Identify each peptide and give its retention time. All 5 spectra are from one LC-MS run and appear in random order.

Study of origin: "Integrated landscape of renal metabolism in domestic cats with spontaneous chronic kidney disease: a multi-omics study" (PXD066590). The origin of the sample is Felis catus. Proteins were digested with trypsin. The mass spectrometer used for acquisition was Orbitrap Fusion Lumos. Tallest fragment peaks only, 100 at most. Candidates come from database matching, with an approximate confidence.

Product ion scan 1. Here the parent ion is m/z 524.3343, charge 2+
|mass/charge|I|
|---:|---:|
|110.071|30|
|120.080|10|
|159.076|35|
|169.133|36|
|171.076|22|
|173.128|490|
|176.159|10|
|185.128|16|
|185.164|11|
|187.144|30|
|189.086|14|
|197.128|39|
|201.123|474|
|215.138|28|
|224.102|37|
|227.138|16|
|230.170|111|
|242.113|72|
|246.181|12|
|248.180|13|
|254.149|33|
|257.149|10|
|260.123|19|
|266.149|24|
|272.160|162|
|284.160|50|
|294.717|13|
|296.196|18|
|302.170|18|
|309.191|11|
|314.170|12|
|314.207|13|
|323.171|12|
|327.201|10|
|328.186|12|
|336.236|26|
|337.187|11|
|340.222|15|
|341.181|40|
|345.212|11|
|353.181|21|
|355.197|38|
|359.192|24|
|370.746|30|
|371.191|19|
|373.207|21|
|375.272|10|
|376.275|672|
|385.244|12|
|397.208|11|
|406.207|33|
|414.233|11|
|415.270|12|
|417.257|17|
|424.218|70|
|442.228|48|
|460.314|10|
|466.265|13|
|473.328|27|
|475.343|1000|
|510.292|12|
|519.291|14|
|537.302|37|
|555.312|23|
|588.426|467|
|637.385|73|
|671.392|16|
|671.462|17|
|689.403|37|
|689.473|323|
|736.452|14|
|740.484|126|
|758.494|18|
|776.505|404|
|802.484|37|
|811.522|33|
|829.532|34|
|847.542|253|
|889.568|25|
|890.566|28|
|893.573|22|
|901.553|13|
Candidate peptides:
* SLASTLVK[TMT6plex] (high, 99%)
What each peak is: 159.076 -> int. AS, 171.076 -> int. ST-H2O, 173.128 -> a2, 185.128 -> int. LA, 187.144 -> int. TL-CO, 189.086 -> int. ST, 197.128 -> int. TL-H2O, 201.123 -> b2, 215.138 -> int. TL, 230.170 -> cleaved tag, 242.113 -> int. AST-H2O, 254.149 -> b3-H2O, 260.123 -> int. AST, 272.160 -> b3, 284.160 -> int. STL-H2O, 296.196 -> int. TLV-H2O, 302.170 -> int. STL, 314.207 -> int. TLV, 336.236 -> y4-H2O++, 341.181 -> b4-H2O, 359.192 -> b4, 373.207 -> int. LAST, 376.275 -> y1, 415.270 -> y6-H2O++, 442.228 -> b5-H2O, 475.343 -> y2, 555.312 -> b6-H2O, 588.426 -> y3, 671.462 -> y4-H2O, 689.473 -> y4, 758.494 -> y5-H2O, 776.505 -> y5, 829.532 -> y6-H2O, 847.542 -> y6
tR = 47.5 min

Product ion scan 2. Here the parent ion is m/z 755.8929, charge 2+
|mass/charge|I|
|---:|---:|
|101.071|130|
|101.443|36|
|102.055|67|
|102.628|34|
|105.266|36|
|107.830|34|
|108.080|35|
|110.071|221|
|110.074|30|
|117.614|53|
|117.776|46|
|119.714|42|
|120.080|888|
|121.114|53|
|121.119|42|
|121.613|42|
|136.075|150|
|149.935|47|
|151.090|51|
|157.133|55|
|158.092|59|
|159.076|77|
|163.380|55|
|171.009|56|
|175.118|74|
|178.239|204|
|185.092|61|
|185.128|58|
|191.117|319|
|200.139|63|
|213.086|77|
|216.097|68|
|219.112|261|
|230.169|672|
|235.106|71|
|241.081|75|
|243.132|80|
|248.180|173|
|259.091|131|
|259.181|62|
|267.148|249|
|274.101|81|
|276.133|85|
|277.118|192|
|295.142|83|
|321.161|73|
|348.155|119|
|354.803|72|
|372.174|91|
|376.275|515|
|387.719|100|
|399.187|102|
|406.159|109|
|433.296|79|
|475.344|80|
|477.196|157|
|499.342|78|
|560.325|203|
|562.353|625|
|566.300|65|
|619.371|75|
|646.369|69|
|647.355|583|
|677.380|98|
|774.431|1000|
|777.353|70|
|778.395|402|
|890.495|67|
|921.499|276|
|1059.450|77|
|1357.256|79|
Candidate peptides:
* AFEELFPDWK[TMT6plex] (high, 99%)
What each peak is: 102.055 -> immonium E, 120.080 -> immonium F, 191.117 -> a2, 219.112 -> b2, 230.169 -> cleaved tag, 348.155 -> b3, 372.174 -> int. EEL, 376.275 -> y1, 406.159 -> int. FEE, 477.196 -> b4, 562.353 -> y2, 677.380 -> y3, 774.431 -> y4, 921.499 -> y5
tR = 144.6 min

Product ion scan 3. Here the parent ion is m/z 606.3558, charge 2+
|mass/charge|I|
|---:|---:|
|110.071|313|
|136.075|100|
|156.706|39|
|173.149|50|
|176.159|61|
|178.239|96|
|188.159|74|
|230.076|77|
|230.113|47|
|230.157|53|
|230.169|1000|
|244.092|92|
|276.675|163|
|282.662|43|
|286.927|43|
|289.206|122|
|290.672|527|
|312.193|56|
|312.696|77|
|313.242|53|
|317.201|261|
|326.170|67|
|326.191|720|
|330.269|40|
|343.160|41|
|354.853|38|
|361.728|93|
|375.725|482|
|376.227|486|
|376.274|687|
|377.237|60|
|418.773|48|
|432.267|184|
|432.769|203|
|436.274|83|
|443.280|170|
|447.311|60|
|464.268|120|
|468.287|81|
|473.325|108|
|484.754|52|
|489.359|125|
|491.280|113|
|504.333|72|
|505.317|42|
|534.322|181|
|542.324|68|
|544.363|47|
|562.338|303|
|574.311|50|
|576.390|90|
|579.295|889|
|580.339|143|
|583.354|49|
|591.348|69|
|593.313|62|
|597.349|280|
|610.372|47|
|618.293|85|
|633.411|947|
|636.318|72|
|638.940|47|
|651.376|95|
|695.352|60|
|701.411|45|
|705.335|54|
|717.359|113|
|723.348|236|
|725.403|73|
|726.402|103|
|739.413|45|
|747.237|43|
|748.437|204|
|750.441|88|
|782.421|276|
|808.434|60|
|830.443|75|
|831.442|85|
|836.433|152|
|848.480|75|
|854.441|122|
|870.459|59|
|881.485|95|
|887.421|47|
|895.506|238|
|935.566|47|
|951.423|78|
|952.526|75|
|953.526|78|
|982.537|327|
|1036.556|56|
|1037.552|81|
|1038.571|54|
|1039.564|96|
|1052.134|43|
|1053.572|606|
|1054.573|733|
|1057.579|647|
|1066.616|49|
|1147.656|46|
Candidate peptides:
* [TMT6plex]-SFN[Deamidated]GSLK[TMT6plex] (high, 99%)
What each peak is: 230.169 -> cleaved tag, 289.206 -> a1, 317.201 -> b1, 376.274 -> y1, 436.274 -> a2, 464.268 -> b2, 489.359 -> y2, 576.390 -> y3, 579.295 -> b3, 597.349 -> precursor-H2O++, 633.411 -> y4, 636.318 -> b4, 695.352 -> a5, 705.335 -> b5-H2O, 723.348 -> b5, 748.437 -> y5, 808.434 -> a6, 836.433 -> b6, 895.506 -> y6
tR = 56.3 min

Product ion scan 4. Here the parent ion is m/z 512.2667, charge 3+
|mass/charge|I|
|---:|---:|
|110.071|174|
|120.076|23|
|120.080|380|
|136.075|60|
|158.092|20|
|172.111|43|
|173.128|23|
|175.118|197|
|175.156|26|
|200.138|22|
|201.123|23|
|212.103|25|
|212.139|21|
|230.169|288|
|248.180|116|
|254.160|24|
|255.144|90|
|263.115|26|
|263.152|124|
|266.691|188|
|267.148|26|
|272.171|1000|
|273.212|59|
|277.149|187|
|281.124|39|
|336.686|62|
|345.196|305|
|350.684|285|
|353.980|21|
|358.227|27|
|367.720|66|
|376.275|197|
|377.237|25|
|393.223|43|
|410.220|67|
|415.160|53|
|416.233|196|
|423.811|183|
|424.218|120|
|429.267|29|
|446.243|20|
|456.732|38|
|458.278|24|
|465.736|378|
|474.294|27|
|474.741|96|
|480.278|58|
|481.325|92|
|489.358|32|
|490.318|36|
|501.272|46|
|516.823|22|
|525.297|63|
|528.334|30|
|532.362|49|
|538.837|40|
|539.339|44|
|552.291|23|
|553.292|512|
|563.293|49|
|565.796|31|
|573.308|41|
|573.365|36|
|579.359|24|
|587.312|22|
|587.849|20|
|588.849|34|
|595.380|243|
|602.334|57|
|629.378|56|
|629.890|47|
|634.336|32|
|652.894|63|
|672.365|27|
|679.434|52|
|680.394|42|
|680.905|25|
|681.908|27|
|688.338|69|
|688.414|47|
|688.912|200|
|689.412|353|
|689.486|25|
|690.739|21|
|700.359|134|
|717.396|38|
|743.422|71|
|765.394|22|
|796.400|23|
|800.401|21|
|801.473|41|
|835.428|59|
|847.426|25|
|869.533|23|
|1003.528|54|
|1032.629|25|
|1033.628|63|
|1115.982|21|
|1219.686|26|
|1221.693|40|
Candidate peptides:
* [TMT6plex]-AN[Deamidated]HFFTVTDPR (high, 98%)
What each peak is: 110.071 -> immonium H, 120.080 -> immonium F, 158.092 -> y1-NH3, 173.128 -> int. TV-CO, 175.118 -> y1, 201.123 -> int. TV, 230.169 -> cleaved tag, 254.160 -> y2-H2O, 255.144 -> y2-NH3, 272.171 -> y2, 273.212 -> a1, 277.149 -> b3++, 350.684 -> b4++, 416.233 -> b2, 424.218 -> b5++, 465.736 -> b6-H2O++, 474.741 -> b6++, 525.297 -> a3, 553.292 -> b3, 565.796 -> b8-H2O++, 587.312 -> y5, 672.365 -> a4, 700.359 -> b4, 835.428 -> y7, 847.426 -> b5
tR = 63.5 min

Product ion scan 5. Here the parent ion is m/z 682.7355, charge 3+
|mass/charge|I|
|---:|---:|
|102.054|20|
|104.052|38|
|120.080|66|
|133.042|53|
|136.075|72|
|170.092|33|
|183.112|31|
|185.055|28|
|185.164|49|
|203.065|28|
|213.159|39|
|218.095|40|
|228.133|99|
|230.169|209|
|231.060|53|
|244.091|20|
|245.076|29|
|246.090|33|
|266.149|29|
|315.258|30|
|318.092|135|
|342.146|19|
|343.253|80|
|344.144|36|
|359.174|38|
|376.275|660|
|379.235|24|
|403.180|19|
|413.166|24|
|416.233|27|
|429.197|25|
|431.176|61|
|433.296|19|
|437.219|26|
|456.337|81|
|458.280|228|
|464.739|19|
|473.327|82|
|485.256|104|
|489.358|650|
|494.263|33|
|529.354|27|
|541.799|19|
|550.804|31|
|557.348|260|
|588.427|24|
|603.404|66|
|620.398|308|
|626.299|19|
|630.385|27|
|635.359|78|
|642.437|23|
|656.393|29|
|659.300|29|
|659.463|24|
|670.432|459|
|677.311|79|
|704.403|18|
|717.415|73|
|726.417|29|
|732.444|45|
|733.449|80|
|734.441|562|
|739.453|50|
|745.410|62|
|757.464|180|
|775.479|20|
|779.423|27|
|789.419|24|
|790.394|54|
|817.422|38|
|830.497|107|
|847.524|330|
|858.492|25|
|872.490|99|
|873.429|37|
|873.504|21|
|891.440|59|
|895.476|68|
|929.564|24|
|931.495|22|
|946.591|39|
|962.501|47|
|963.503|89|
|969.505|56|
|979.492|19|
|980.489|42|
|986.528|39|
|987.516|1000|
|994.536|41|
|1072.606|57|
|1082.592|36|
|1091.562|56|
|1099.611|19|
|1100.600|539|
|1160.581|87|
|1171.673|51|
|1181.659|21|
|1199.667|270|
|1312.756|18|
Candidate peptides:
* [TMT6plex]-LDVLSN[Deamidated]DLVINMLK[TMT6plex] (high, 99%)
What each peak is: 104.052 -> immonium M, 185.055 -> int. SN[Deamidated]-H2O, 185.164 -> int. VL-CO, 203.065 -> int. SN[Deamidated], 213.159 -> int. VL, 218.095 -> int. NM-CO, 228.133 -> int. IN, 230.169 -> cleaved tag, 231.060 -> int. N[Deamidated]D, 246.090 -> int. NM, 315.258 -> a1, 318.092 -> int. SN[Deamidated]D, 343.253 -> b1, 344.144 -> int. N[Deamidated]DL, 359.174 -> int. INM, 376.275 -> y1, 431.176 -> int. LSN[Deamidated]D, 458.280 -> b2, 489.358 -> y2, 529.354 -> a3, 557.348 -> b3, 620.398 -> y3, 642.437 -> a4, 670.432 -> b4, 717.415 -> y4-NH3, 734.441 -> y4, 739.453 -> b5-H2O, 757.464 -> b5, 830.497 -> y5-NH3, 847.524 -> y5, 872.490 -> b6, 929.564 -> y6-NH3, 946.591 -> y6, 969.505 -> b7-H2O, 987.516 -> b7, 1072.606 -> a8, 1082.592 -> b8-H2O, 1100.600 -> b8, 1171.673 -> a9, 1181.659 -> b9-H2O, 1199.667 -> b9, 1312.756 -> b10
tR = 161.6 min